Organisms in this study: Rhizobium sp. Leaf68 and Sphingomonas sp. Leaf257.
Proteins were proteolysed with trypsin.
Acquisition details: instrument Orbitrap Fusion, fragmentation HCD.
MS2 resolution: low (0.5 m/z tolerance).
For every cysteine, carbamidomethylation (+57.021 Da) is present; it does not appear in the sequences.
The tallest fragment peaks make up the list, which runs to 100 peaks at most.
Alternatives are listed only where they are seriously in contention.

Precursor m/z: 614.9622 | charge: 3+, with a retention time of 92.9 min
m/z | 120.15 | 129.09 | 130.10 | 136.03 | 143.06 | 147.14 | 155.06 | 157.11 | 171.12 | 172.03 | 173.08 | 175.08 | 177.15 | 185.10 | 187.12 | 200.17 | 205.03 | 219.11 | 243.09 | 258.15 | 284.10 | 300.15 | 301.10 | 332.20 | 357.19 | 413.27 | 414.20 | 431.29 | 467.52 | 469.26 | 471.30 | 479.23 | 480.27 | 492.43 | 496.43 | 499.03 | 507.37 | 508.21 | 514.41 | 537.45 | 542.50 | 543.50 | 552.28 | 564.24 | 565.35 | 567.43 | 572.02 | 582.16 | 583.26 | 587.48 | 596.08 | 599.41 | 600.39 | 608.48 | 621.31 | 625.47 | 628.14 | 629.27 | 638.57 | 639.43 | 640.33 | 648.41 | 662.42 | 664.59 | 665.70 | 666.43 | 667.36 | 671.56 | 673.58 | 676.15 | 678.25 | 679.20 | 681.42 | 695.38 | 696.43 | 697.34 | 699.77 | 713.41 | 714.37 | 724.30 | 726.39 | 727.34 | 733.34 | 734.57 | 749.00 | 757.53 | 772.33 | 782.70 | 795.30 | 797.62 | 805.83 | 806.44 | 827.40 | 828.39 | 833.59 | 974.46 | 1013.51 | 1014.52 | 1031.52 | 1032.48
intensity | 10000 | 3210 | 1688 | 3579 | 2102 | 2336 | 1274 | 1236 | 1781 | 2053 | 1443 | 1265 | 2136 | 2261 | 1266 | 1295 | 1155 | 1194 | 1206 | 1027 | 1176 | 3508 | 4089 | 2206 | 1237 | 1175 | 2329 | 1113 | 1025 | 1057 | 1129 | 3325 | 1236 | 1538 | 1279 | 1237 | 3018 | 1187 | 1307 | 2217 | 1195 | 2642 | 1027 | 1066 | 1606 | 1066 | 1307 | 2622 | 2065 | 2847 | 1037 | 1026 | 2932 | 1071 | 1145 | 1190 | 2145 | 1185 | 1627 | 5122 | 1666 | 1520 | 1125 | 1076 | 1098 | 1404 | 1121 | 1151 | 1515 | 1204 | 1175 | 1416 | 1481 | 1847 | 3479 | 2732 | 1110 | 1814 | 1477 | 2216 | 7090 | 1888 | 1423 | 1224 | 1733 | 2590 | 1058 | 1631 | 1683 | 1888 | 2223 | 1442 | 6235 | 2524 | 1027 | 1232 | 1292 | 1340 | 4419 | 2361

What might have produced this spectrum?
- NGELGELVGFTSCFGQK 0.99

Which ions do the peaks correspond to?
- 120.15: imm. F
- 129.09: y1-H2O
- 147.14: y1
- 155.06: b2-NH3
- 172.03: b2
- 258.15: y2-NH3
- 284.10: b3-NH3
- 301.10: b3
- 332.20: y3
- 414.20: b4
- 471.30: b5
- 479.23: y4
- 480.27: y4 isotope
- 507.37: y9-H2O^2
- 621.31: y5-H2O
- 639.43: y5
- 640.33: y5 isotope
- 695.38: b7-H2O
- 713.41: b7
- 726.39: y6
- 727.34: y6 isotope
- 827.40: y7
- 828.39: y7 isotope
- 974.46: y8
- 1031.52: y9
- 1032.48: y9 isotope

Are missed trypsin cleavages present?
None present.

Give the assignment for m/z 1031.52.
The peak at m/z 1031.52 is the ion y9, which here means the last 9 residues (GFTSCFGQK), charge 1+.

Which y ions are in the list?
y1, y3, y4, y5, y6, y7, y8 and y9.